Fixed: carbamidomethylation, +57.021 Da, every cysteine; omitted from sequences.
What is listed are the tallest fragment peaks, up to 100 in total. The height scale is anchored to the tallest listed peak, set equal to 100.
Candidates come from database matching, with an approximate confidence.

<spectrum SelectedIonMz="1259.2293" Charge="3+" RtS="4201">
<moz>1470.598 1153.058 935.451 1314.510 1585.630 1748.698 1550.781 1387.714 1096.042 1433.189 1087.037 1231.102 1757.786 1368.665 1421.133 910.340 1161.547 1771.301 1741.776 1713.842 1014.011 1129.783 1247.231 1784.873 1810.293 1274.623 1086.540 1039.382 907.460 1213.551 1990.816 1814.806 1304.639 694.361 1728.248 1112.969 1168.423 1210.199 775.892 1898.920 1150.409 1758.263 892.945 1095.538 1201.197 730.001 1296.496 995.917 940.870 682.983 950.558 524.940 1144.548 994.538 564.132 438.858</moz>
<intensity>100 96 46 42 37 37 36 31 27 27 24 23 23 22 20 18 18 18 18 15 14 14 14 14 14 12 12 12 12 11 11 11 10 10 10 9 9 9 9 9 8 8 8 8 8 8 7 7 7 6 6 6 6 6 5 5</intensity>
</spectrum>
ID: RHPYFYAPELLYYANKYN(deam)GVFQECCQAEDK at M+1
Probability: 90%
Modifications: deamidation on N18
Bonds covered: 16 of 29
From protein: Albumin (ALB, P02769)
Precursor neutral mass: 3774.666 Da (M+1 peak)
Stretches of unproven order: R1-A7, P8-E9, G19-V20, C24-D29
Fragment matches: b11^2+ at 694.361, b12^2+ at 775.892, b14^2+ at 892.945, a7 at 907.460, y7 at 910.340, b7 at 935.451, y16^2+ at 995.917, b16^2+ at 1014.011, y8 at 1039.382, b17-18^2+ at 1086.540, b17-17^2+ at 1087.037, b17^2+ at 1095.538, b17^2+ iso1 at 1096.042, y18^2+ at 1112.969, b18-17^2+ at 1144.548, y9-17 at 1150.409, b18^2+ at 1153.058, b9 at 1161.547, b20^2+ at 1231.102, b10 at 1274.623, y10-18 at 1296.496, b21^2+ at 1304.639, y10 at 1314.510, b22^2+ at 1368.665, b11 at 1387.714, b23^2+ at 1433.189, y12 at 1470.598, b12 at 1550.781, y13 at 1585.630, b13 at 1713.842, y14 at 1748.698, b14 at 1784.873, b29^2+ at 1814.806, b15 at 1898.920, y16 at 1990.816

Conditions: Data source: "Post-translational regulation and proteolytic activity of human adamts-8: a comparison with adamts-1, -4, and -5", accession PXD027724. Species: Homo sapiens. The sample: material: recombinant osteopontin in vitro digest; treatment: ADAMTS8 digestion. The proteins were cleaved with trypsin. These are CID spectra acquired on Orbitrap Fusion Lumos.